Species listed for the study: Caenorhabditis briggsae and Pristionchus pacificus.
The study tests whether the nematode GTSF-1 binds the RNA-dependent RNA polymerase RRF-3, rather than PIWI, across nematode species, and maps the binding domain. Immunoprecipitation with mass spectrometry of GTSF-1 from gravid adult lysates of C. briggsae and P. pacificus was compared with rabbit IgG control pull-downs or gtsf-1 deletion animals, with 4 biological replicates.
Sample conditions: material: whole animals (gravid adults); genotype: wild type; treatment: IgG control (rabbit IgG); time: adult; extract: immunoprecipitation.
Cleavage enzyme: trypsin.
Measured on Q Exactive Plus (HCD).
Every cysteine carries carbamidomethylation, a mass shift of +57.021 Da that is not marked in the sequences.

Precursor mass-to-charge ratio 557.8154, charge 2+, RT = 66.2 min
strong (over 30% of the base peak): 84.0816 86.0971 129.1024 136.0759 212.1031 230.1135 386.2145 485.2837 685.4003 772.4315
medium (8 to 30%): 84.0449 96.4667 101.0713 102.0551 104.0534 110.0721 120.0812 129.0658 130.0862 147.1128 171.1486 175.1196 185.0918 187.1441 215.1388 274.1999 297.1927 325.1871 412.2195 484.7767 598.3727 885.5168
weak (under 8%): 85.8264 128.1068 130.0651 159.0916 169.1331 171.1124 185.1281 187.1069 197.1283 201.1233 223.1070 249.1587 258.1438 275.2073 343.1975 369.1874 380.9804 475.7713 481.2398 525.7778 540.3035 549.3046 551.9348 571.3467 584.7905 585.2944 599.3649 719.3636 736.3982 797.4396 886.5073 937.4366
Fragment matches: 86.0971 -> immonium L/I | 101.0713 -> a2 | 129.0658 -> b2 | 169.1331 -> internal VP-CO | 175.1196 -> y1 | 187.1441 -> internal TL-CO | 197.1283 -> internal VP | 201.1233 -> internal LS | 212.1031 -> b3-H2O | 215.1388 -> internal TL | 230.1135 -> b3 | 325.1871 -> b4-H2O | 343.1975 -> b4 | 369.1874 -> y3-NH3 | 386.2145 -> y3 | 412.2195 -> b5-H2O | 484.7767 -> y9-H2O^2 | 485.2837 -> y4 | 549.3046 -> prec-NH3^2 | 598.3727 -> y5 | 685.4003 -> y6 | 772.4315 -> y7 | 885.5168 -> y8
Peptide candidates:
1. GATLSSLVPNR [99%]
Modified residues: none | Elemental formula: C47H83N15O16 | Theoretical neutral mass: 1113.6142 Da | Precursor error: +1.8 ppm | Protein match: Vgln-1 (WBGene00273756, A0A2A6B6I8) | Protein positions: 374-384 | Species: Pristionchus pacificus